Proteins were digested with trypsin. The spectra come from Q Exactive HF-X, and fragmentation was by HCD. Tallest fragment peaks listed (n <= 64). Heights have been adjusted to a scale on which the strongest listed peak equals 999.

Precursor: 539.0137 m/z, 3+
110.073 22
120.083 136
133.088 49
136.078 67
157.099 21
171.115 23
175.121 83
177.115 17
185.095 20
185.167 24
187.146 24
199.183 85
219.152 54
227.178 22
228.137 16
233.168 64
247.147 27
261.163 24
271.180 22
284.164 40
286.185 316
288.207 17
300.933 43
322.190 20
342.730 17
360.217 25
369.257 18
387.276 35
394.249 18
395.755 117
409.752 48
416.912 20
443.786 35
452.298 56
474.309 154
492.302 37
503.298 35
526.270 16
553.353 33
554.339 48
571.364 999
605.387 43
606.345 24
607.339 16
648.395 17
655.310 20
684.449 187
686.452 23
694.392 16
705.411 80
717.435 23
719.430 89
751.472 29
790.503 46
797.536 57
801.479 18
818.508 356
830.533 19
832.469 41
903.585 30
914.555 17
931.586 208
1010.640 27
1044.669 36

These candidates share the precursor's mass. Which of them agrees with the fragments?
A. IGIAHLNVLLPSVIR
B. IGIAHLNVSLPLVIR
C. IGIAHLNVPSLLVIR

Option A, IGIAHLNVLLPSVIR.

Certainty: 0.99
Peak annotations:
| m/z | ion |
|---|---|
| 175.12 | y1 |
| 288.21 | y2 |
| 387.28 | y3 |
| 474.31 | y4 |
| 571.36 | y5 |
| 286.19 | y5^2 |
| 684.45 | y6 |
| 342.73 | y6^2 |
| 797.54 | y7 |
| 1010.64 | y9 |
| 751.47 | y14^2 |
| 171.12 | b2 |
| 492.30 | b5 |
| 605.39 | b6 |
| 719.43 | b7 |
| 360.22 | b7^2 |
| 818.51 | b8 |
| 409.75 | b8^2 |
| 931.59 | b9 |
| 1044.67 | b10 |
| 271.18 | y2-NH3 |
| 553.35 | y5-H2O |
| 554.34 | y5-NH3 |
| 801.48 | b8-NH3 |
| 914.56 | b9-NH3 |
| 790.50 | a8 |
| 903.59 | a9 |
| 157.10 | int. PS-CO |
| 185.10 | int. PS |
| 199.18 | int. LL-CO |
| 227.18 | int. LL |
| 228.14 | int. LN |
| 284.16 | int. PSV |
| 322.19 | int. IAH |
| 110.07 | Imm-H |